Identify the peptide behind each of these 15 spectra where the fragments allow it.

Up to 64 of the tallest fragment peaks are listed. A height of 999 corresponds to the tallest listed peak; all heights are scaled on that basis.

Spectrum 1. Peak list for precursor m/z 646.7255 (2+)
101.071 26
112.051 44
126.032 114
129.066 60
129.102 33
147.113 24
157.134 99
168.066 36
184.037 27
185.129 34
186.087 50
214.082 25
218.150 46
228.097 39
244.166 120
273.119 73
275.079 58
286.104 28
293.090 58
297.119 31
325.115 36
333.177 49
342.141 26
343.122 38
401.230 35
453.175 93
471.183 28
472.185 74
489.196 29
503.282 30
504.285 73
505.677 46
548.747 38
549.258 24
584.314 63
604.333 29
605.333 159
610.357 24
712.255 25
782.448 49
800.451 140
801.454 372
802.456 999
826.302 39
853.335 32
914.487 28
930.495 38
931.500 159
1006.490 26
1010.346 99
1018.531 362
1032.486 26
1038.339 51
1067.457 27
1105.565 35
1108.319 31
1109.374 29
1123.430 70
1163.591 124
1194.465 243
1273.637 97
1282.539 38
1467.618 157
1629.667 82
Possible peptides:
1) ALS[+79.9663]DNDDGT[+79.9663]PK: 0.90
Monoisotopic mass: 1291.4371 Da
Cleavages seen: 5 of 10
Measured neutral mass: 1291.436 Da
Ion assignments: 147.113 [y1 +K], 244.166 [y2 +P], 712.255 [y6], 826.302 [y7 +N], 1108.319 [y9 +S[+79.9663]D], 185.129 [b2 +AL], 129.102 [y1-H2O], 1010.346 [y9-H3PO4], 505.677 [y9-H3PO4^2+], 1123.430 [y10-H3PO4], 157.134 [a2]

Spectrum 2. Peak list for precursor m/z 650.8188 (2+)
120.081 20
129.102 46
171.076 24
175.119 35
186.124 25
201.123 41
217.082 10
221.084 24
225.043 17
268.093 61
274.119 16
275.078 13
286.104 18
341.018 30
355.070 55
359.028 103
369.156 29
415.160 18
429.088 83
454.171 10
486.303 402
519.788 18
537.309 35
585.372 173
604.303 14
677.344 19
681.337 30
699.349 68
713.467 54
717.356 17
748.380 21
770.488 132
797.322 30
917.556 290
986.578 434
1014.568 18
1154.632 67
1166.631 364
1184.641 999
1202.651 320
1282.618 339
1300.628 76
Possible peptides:
1) ESS[+79.9663]FGKVPLTR: 0.95
Monoisotopic mass: 1299.6224 Da
Cleavages seen: 7 of 10
Measured neutral mass: 1299.623 Da
Ion assignments: 175.119 [y1 +R], 486.303 [y4 +PLT], 585.372 [y5 +V], 713.467 [y6 +K], 770.488 [y7 +G], 917.556 [y8 +F], 217.082 [b2 +ES], 986.578 [y9-H3PO4], 537.309 [y10-H3PO4^2+], 286.104 [b3-H3PO4], 717.356 [b7-H3PO4], 797.322 [b7-H2O], 1300.628 [prec], 120.081 [immonium F]

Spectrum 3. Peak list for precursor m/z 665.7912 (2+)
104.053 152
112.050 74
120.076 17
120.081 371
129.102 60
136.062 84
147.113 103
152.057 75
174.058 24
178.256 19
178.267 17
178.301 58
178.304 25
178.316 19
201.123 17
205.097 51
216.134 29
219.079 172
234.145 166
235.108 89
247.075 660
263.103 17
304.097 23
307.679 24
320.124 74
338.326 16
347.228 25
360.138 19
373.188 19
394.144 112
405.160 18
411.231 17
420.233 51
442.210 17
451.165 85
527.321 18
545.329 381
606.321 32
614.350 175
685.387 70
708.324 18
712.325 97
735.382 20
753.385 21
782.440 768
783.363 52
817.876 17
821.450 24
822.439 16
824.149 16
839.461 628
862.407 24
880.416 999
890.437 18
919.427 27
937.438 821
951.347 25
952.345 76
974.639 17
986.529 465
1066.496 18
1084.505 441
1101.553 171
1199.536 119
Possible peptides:
1) MDFGPAS[+79.9663]PTLSK: 0.99
Monoisotopic mass: 1329.5676 Da
Cleavages seen: 10 of 11
Measured neutral mass: 1329.568 Da
Ion assignments: 147.113 [y1 +K], 234.145 [y2 +S], 347.228 [y3 +L], 545.329 [y5 +PT], 712.325 [y6 +S[+79.9663]], 783.363 [y7 +A], 880.416 [y8 +P], 937.438 [y9 +G], 1084.505 [y10 +F], 1199.536 [y11 +D], 247.075 [b2 +MD], 394.144 [b3 +F], 451.165 [b4 +G], 129.102 [y1-H2O], 216.134 [y2-H2O], 527.321 [y5-H2O], 614.350 [y6-H3PO4], 307.679 [y6-H3PO4^2+], 685.387 [y7-H3PO4], 782.440 [y8-H3PO4], 862.407 [y8-H2O], 839.461 [y9-H3PO4], 919.427 [y9-H2O], 420.233 [y9-H3PO4^2+], 986.529 [y10-H3PO4], 1066.496 [y10-H2O], 1101.553 [y11-H3PO4], 219.079 [a2], 201.123 [int LS], 205.097 [int FG], 235.108 [int DF-CO], 263.103 [int DF], 320.124 [int DFG], 373.188 [int FGPA], 104.053 [immonium M], 120.081 [immonium F]

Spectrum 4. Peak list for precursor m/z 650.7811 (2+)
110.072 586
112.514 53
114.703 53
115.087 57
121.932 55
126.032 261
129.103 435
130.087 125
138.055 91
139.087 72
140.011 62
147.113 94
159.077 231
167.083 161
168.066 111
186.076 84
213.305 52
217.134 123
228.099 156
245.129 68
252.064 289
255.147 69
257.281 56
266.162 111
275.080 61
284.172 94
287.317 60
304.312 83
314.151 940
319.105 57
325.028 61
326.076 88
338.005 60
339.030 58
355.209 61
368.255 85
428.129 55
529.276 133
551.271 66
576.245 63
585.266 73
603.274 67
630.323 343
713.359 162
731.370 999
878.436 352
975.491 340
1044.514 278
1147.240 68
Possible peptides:
1) TGS[+79.9663]PFTTSSAHK: 0.99
Monoisotopic mass: 1299.5496 Da
Cleavages seen: 9 of 11
Measured neutral mass: 1299.548 Da
Ion assignments: 147.113 [y1 +K], 284.172 [y2 +H], 355.209 [y3 +A], 529.276 [y5 +SS], 630.323 [y6 +T], 731.370 [y7 +T], 878.436 [y8 +F], 975.491 [y9 +P], 159.077 [b2 +TG], 326.076 [b3 +S[+79.9663]], 129.103 [y1-H2O], 130.087 [y1-NH3], 266.162 [y2-H2O], 713.359 [y7-H2O], 1044.514 [y10-H3PO4], 551.271 [y11-H3PO4^2+], 228.099 [b3-H3PO4], 217.134 [int PF-CO], 245.129 [int PF], 110.072 [immonium H]

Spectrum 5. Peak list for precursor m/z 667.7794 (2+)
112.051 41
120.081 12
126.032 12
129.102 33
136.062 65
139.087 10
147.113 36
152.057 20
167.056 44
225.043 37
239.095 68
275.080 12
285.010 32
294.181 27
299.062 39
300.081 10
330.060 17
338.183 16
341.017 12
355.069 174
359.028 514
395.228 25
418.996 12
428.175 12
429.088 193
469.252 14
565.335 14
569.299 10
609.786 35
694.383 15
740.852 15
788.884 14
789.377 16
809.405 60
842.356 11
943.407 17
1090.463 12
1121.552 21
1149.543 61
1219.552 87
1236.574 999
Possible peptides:
1) DS[+79.9663]DKDEGITFK: 0.90
Monoisotopic mass: 1333.5439 Da
Cleavages seen: 7 of 10
Measured neutral mass: 1333.544 Da
Ion assignments: 147.113 [y1 +K], 294.181 [y2 +F], 395.228 [y3 +T], 565.335 [y5 +GI], 694.383 [y6 +E], 809.405 [y7 +D], 469.252 [y8^2+ +K], 129.102 [y1-H2O], 1121.552 [y10-H3PO4], 300.081 [b3-H3PO4], 428.175 [b4-H3PO4], 842.356 [b8-H3PO4], 943.407 [b9-H3PO4], 1090.463 [b10-H3PO4], 120.081 [immonium F]

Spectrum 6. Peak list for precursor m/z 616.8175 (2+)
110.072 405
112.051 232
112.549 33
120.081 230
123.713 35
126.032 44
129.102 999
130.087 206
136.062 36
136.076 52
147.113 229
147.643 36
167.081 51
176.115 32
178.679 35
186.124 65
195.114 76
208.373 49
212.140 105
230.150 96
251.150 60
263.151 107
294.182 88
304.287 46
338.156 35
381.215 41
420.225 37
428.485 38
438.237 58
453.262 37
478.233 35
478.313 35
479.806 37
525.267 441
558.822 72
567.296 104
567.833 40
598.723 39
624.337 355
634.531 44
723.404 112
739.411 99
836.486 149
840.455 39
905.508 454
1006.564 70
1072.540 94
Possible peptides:
1) KTS[+79.9663]LVVSGSFK: 0.99
Monoisotopic mass: 1231.6214 Da
Cleavages seen: 9 of 10
Measured neutral mass: 1231.620 Da
Ion assignments: 147.113 [y1 +K], 294.182 [y2 +F], 381.215 [y3 +S], 438.237 [y4 +G], 525.267 [y5 +S], 624.337 [y6 +V], 723.404 [y7 +V], 836.486 [y8 +L], 230.150 [b2 +KT], 129.102 [y1-H2O], 130.087 [y1-NH3], 420.225 [y4-H2O], 905.508 [y9-H3PO4], 453.262 [y9-H3PO4^2+], 1006.564 [y10-H3PO4], 212.140 [b2-H2O], 567.833 [prec-H3PO4^2+], 120.081 [immonium F]

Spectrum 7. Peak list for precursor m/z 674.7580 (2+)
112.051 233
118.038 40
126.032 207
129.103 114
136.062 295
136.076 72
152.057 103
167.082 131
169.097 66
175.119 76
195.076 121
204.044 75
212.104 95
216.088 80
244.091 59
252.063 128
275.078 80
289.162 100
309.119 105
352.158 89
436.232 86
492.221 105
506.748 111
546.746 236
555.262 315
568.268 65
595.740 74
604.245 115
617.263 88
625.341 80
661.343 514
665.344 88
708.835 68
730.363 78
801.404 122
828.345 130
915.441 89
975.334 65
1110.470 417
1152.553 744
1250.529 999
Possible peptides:
1) AS[+79.9663]PNAS[+79.9663]PQFNR: 0.99
Monoisotopic mass: 1347.5010 Da
Cleavages seen: 6 of 10
Measured neutral mass: 1347.501 Da
Ion assignments: 175.119 [y1 +R], 289.162 [y2 +N], 436.232 [y3 +F], 661.343 [y5 +PQ], 828.345 [y6 +S[+79.9663]], 1110.470 [y9 +PNA], 730.363 [y6-H3PO4], 801.404 [y7-H3PO4], 915.441 [y8-H3PO4], 506.748 [y9-H3PO4^2+], 352.158 [b4-H3PO4]

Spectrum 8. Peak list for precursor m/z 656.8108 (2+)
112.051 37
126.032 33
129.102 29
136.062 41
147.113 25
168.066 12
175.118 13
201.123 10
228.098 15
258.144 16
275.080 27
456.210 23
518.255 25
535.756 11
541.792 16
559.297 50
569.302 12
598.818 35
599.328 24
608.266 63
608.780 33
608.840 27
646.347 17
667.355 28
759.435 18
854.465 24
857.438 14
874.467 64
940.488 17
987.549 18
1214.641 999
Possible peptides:
1) GS[+79.9663]TLDLKNEQK: 0.70
2) GST[+79.9663]LDLKNEQK: 0.20
Measured neutral mass: 1311.607 Da
Ion assignments for the leading candidate: 147.113 [y1 +K], 518.255 [y4 +NEQ], 646.347 [y5 +K], 759.435 [y6 +L], 874.467 [y7 +D], 987.549 [y8 +L], 129.102 [y1-H2O], 258.144 [y2-NH3], 857.438 [y7-NH3], 228.098 [b3-H3PO4], 456.210 [b5-H3PO4], 569.302 [b6-H3PO4], 940.488 [b9-H3PO4]

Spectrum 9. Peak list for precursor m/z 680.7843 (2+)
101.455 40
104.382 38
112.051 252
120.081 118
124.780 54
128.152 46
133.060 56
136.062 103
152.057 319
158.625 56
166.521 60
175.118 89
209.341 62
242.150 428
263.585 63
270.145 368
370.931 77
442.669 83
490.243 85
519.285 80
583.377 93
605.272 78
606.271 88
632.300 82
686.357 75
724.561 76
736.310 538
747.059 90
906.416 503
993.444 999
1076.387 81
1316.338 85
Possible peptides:
1) S[+79.9663]SLSGLMDWER: 0.50
2) SS[+79.9663]LSGLMDWER: 0.45
Measured neutral mass: 1359.554 Da
Ion assignments for the leading candidate: 175.118 [y1 +R], 490.243 [y3 +WE], 605.272 [y4 +D], 736.310 [y5 +M], 906.416 [y7 +GL], 993.444 [y8 +S], 270.145 [b3-H3PO4]

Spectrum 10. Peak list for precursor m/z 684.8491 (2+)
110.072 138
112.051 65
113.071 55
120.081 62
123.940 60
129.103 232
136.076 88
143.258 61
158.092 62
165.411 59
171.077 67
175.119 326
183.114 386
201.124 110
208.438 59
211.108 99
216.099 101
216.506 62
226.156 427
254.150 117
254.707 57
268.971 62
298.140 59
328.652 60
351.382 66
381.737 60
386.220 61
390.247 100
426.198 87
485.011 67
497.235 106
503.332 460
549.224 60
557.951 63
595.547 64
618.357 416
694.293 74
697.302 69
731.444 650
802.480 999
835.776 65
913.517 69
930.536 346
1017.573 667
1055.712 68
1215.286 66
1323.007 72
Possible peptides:
1) AS[+79.9663]LSQALDLSKR: 0.98
Monoisotopic mass: 1367.6810 Da
Cleavages seen: 8 of 11
Measured neutral mass: 1367.684 Da
Ion assignments: 175.119 [y1 +R], 390.247 [y3 +SK], 503.332 [y4 +L], 618.357 [y5 +D], 731.444 [y6 +L], 802.480 [y7 +A], 930.536 [y8 +Q], 1017.573 [y9 +S], 158.092 [y1-NH3], 913.517 [y8-NH3], 254.150 [b3-H3PO4], 183.114 [int LS-H2O], 201.124 [int LS], 216.099 [int SQ]

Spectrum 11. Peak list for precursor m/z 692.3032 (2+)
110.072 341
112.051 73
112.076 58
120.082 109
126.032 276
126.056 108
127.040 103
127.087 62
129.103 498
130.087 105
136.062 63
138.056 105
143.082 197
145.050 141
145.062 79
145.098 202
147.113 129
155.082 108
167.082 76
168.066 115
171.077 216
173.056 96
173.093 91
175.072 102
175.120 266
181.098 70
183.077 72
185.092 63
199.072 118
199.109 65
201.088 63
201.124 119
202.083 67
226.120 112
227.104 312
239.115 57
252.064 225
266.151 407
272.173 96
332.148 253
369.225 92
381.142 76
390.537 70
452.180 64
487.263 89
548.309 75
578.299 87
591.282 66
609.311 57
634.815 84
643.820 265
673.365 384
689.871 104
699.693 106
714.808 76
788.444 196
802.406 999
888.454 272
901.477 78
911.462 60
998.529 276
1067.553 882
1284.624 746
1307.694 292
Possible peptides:
1) MSS[+79.9663]PVESVNTPR: 0.80
2) MS[+79.9663]SPVESVNTPR: 0.15
Measured neutral mass: 1382.592 Da
Ion assignments for the leading candidate: 175.120 [y1 +R], 272.173 [y2 +P], 487.263 [y4 +NT], 673.365 [y6 +SV], 802.406 [y7 +E], 901.477 [y8 +V], 998.529 [y9 +P], 1067.553 [y10-H3PO4]

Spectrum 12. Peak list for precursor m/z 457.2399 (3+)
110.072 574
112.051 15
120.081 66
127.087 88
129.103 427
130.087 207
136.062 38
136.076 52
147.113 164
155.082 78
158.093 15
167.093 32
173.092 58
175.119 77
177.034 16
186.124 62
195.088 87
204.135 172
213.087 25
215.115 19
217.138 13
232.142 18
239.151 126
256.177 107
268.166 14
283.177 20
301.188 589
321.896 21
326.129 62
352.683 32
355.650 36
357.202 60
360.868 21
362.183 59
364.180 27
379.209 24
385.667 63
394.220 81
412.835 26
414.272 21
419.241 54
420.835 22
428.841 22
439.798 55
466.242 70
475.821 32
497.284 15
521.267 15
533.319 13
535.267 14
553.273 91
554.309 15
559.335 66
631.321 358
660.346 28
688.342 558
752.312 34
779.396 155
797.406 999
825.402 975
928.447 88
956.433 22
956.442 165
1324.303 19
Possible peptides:
1) VRYPDGHMIPGK: 0.99
Monoisotopic mass: 1368.6972 Da
Cleavages seen: 9 of 11
Measured neutral mass: 1368.698 Da
Ion assignments: 147.113 [y1 +K], 204.135 [y2 +G], 301.188 [y3 +P], 414.272 [y4 +I], 256.177 [b2 +VR], 419.241 [b3 +Y], 631.321 [b5 +PD], 688.342 [b6 +G], 825.402 [b7 +H], 956.442 [b8 +M], 535.267 [b9^2+ +I], 129.103 [y1-H2O], 130.087 [y1-NH3], 186.124 [y2-H2O], 283.177 [y3-H2O], 239.151 [b2-NH3], 660.346 [a6], 797.406 [a7], 928.447 [a8], 127.087 [int PG-CO], 155.082 [int PG], 167.093 [int GH-CO], 195.088 [int GH], 213.087 [int PD], 268.166 [int IPG], 326.129 [int GHM], 110.072 [immonium H], 136.076 [immonium Y]

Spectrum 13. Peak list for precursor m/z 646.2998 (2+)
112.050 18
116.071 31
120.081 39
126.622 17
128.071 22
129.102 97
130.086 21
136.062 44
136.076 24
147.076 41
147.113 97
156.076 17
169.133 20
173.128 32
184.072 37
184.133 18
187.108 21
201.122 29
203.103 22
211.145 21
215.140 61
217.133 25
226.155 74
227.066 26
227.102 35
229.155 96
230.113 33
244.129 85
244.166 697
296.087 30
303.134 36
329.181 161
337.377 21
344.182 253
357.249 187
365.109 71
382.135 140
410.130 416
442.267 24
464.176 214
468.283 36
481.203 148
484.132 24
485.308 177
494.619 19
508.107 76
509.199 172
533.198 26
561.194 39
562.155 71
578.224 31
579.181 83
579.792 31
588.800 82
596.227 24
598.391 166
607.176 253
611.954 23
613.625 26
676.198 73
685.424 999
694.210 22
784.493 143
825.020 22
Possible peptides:
1) [-17.0265]-QDS[+79.9663]NVSIQLPK: 0.99
Monoisotopic mass: 1290.5857 Da
Cleavages seen: 8 of 10
Measured neutral mass: 1290.585 Da
Ion assignments: 147.113 [y1 +K], 244.166 [y2 +P], 357.249 [y3 +L], 485.308 [y4 +Q], 598.391 [y5 +I], 685.424 [y6 +S], 784.493 [y7 +V], 227.066 [b2 +[-17.0265]-QD], 508.107 [b4 +S[+79.9663]N], 607.176 [b5 +V], 694.210 [b6 +S], 129.102 [y1-H2O], 130.086 [y1-NH3], 226.155 [y2-H2O], 468.283 [y4-NH3], 296.087 [b3-H3PO4], 410.130 [b4-H3PO4], 509.199 [b5-H3PO4], 596.227 [b6-H3PO4], 676.198 [b6-H2O], 579.181 [a5], 173.128 [int SI-CO], 187.108 [int VS], 201.122 [int SI], 211.145 [int LP], 329.181 [int SIQ], 442.267 [int SIQL]

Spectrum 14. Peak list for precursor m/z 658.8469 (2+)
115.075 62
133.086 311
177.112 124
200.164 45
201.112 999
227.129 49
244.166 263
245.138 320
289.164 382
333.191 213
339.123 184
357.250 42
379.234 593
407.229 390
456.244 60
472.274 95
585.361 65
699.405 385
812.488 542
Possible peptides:
1) [-17.0265]-QLS[+79.9663]IINIDLPK: 0.99
Monoisotopic mass: 1315.6789 Da
Cleavages seen: 6 of 10
Measured neutral mass: 1315.679 Da
Ion assignments: 244.166 [y2 +PK], 357.250 [y3 +L], 472.274 [y4 +D], 585.361 [y5 +I], 699.405 [y6 +N], 812.488 [y7 +I], 407.229 [b4-H3PO4], 456.244 [int INID]

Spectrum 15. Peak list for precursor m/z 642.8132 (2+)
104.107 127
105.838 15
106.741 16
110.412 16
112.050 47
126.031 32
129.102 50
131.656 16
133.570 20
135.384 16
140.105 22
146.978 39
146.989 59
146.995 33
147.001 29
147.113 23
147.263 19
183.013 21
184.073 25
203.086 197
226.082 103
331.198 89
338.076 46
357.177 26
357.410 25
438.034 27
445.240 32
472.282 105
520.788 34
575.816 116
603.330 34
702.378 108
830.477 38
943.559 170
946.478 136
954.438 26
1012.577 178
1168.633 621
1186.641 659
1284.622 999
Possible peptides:
1) S[+79.9663]SSLKGSLNPSK: 0.75
2) SSS[+79.9663]LKGSLNPSK: 0.15
Measured neutral mass: 1283.612 Da
Ion assignments for the leading candidate: 147.113 [y1 +K], 331.198 [y3 +PS], 445.240 [y4 +N], 702.378 [y7 +GSL], 830.477 [y8 +K], 943.559 [y9 +L], 472.282 [y9^2+], 954.438 [b9], 129.102 [y1-H2O], 1012.577 [y10-H2O], 357.177 [b4-H3PO4], 1284.622 [prec]

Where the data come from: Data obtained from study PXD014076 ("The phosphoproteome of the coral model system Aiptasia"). The biological source of the sample is Exaiptasia diaphana. Proteins were cut into peptides with trypsin. These are deconvoluted peaks, so an ion of higher charge, the precursor included, can appear at its 1+ m/z.